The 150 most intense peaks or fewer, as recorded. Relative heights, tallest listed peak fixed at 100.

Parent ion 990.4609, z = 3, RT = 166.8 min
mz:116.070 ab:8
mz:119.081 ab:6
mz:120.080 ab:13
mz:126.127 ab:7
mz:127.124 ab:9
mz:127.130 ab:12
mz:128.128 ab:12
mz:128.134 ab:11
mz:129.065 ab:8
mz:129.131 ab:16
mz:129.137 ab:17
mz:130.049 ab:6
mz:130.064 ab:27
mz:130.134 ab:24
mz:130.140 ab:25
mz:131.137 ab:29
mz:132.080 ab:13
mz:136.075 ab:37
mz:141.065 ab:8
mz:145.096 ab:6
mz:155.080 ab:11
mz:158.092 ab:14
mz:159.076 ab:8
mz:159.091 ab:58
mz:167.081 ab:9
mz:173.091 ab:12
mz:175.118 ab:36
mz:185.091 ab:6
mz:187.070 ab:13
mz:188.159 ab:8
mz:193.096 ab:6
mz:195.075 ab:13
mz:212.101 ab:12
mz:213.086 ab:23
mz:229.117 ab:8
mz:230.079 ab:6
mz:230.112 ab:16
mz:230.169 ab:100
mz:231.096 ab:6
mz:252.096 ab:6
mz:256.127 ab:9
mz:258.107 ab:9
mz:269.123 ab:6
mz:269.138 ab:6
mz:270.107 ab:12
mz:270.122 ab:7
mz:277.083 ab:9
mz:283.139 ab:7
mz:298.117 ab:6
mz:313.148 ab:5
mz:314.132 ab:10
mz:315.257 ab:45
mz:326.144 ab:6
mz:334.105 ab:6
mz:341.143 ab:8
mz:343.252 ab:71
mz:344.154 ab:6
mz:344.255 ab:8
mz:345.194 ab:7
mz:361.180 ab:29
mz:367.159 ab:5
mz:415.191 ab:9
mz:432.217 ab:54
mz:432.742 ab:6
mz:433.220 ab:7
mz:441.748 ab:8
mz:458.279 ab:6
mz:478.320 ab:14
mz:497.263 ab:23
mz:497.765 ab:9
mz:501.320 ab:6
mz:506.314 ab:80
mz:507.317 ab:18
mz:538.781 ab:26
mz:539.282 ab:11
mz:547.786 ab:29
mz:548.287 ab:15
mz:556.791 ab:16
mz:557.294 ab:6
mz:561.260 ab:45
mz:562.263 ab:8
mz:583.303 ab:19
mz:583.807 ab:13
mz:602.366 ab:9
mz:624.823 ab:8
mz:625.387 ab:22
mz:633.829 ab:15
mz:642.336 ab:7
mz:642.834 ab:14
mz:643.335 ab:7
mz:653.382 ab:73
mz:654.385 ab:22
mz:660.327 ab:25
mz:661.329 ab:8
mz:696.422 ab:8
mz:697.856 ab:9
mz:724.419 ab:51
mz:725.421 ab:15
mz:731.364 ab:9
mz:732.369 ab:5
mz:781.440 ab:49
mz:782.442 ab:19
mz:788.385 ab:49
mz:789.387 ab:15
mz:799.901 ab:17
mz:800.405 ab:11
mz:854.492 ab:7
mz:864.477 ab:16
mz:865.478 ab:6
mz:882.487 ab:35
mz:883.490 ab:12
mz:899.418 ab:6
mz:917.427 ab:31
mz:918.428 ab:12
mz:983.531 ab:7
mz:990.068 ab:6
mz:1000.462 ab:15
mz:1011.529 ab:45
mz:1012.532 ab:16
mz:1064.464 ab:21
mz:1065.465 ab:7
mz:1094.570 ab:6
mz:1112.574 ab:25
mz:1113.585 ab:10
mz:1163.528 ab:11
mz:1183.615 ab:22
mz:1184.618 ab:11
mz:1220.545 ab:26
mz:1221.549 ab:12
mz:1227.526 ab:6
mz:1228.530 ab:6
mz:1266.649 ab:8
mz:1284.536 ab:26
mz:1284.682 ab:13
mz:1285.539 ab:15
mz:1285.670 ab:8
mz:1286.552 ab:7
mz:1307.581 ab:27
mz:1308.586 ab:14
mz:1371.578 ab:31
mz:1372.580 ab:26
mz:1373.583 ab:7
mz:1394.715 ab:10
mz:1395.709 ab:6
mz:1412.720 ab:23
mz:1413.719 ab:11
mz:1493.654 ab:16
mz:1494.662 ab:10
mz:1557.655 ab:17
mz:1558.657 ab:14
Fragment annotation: y1 +R 175.118; y3 +GE 361.180; y4 +A 432.217; y5 +E 561.260; y6 +V 660.327; y7 +A 731.364; y8 +G 788.385; y9 +E 917.427; y10 +M(+15.99) 1064.464; y11 +Y 1227.526; y12 +G 1284.536; y13 +S 1371.578; y14 +W 1557.655; b1 +(+229.16)-I 343.252; b2 +Y 506.314; b3 +F 653.382; b4 +A 724.419; b5 +G 781.440; b6 +T 882.487; b7 +E 1011.529; b8 +T 1112.574; b9 +A 1183.615; b11 +TQ 1412.720; y1-NH3 158.092; y3-NH3 344.154; y4-NH3 415.191; y9-H2O 899.418; y10-CH4SO 1000.462; y11-CH4SO 1163.528; y12-CH4SO 1220.545; y13-CH4SO 1307.581; y14-CH4SO 1493.654; b6-H2O 864.477; b8-H2O 1094.570; b10-H2O 1266.649; b11-H2O 1394.715; a1 315.257; a2 478.320; a3 625.387; a4 696.422; a6 854.492; a7 983.531; int AG 129.065; int GT-H2O 141.065; int TA-CO 145.096; int TA-H2O 155.080; int GT 159.076; int TA 173.091; int EG 187.070; int TQ-H2O 212.101; int TE-H2O 213.086; int VE 229.117; int TQ 230.112; int TE 231.096; int EGA 258.107; int M(+15.99)E 277.083; int M(+15.99)EG 334.105; Imm-F 120.080; Imm-Y 136.075; Imm-W 159.091; whole tag 230.169; tag reporter 126.127; tag reporter 127.124; tag reporter 127.130; tag reporter 128.128; tag reporter 128.134; tag reporter 129.131; tag reporter 129.137; tag reporter 130.134; tag reporter 130.140; tag reporter 131.137; b1 iso1 344.255; y4 iso1 433.220; b2 iso1 507.317; y5 iso1 562.263; b3 iso1 654.385; y6 iso1 661.329; b4 iso1 725.421; y7 iso1 732.369; b5 iso1 782.442; y8 iso1 789.387; b6-H2O iso1 865.478; b6 iso1 883.490; y9 iso1 918.428; b7 iso1 1012.532; y10 iso1 1065.465; b8 iso1 1113.585; b9 iso1 1184.618; y12-CH4SO iso1 1221.549; y11 iso1 1228.530; y12 iso1 1285.539; y12 iso2 1286.552; y13-CH4SO iso1 1308.586; y13 iso1 1372.580; y13 iso2 1373.583; b11-H2O iso1 1395.709; b11 iso1 1413.719; y14-CH4SO iso1 1494.662; y14 iso1 1558.657
Shortlist:
* (+229.16)-IYFAGTETATQWSGYM(+15.99)EGAVEAGER	0.99
Molecular formula: C128[13C]4H194N31[15N]O44S
Bonds covered: 22 of 24
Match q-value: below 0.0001
Neutral mass: 2968.361 Da
Order not shown by the fragments: T10-Q11, G23-E24

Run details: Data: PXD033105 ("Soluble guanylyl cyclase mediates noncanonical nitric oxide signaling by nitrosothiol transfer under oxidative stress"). The study covers Mus musculus and Rattus norvegicus. Protease for the digest: trypsin. The data come from Q Exactive HF.